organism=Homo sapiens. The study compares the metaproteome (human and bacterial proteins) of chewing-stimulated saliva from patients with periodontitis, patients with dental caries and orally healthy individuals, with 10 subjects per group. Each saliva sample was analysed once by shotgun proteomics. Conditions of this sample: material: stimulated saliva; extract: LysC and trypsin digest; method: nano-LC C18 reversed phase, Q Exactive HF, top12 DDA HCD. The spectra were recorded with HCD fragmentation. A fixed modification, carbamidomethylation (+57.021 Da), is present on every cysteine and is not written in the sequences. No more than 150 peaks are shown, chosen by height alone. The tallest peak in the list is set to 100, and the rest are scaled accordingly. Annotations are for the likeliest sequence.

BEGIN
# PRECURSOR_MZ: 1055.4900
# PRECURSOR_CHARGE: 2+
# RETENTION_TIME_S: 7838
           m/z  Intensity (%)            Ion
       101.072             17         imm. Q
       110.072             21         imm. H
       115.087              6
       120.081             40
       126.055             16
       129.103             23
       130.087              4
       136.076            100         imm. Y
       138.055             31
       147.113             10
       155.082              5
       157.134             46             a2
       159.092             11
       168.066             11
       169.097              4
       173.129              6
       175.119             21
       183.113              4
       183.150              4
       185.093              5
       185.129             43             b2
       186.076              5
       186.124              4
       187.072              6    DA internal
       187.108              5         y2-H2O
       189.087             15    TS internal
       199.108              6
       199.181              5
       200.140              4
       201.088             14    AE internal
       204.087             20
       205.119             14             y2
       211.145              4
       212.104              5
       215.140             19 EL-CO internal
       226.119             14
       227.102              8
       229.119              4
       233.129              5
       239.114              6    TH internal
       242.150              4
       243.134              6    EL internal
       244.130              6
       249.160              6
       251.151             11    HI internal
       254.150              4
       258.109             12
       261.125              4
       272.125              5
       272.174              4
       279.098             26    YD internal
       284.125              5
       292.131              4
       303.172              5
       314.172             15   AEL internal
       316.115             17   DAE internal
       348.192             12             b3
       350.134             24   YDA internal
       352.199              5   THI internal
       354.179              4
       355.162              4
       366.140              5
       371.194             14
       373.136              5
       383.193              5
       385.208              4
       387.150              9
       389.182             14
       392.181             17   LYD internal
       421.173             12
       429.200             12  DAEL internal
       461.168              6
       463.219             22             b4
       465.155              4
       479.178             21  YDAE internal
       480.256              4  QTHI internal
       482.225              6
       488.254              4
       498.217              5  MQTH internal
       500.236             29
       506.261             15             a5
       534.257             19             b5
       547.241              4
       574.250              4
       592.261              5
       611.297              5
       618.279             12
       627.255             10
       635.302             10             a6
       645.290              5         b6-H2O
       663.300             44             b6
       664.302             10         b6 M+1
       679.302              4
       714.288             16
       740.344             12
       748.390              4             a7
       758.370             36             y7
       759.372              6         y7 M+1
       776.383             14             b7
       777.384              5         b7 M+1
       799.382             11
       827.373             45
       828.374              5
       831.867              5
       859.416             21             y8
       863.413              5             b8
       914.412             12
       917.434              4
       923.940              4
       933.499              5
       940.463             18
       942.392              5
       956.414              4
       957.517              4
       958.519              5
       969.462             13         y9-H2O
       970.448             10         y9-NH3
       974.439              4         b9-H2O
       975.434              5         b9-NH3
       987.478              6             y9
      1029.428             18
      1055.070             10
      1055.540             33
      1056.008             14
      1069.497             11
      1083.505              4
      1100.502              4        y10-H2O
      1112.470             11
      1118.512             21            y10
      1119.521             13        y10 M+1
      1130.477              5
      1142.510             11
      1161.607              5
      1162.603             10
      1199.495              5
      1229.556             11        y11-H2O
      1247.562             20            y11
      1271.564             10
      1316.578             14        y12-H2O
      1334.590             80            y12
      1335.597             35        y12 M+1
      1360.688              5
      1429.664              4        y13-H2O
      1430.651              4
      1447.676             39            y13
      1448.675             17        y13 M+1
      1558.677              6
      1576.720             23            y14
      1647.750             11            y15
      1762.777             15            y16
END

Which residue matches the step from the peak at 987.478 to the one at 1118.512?
Between the peaks lies a gap of 131.034, matching methionine (M), for which the residue mass is 131.040.

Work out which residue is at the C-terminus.
V, valine.

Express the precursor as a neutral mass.
In daltons, 2108.965, from (m/z − 1.00728) × 2.

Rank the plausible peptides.
ALYDAELSQ[Deamidated]MQTHISDTSV
Est. probability: 99%
Also possible: none

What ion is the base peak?
At m/z 136.076 the ion is imm. Y, which denotes the immonium ion of tyrosine.

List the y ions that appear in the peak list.
y2, y7, y8, y9, y10, y11, y12, y13, y14, y15 and y16.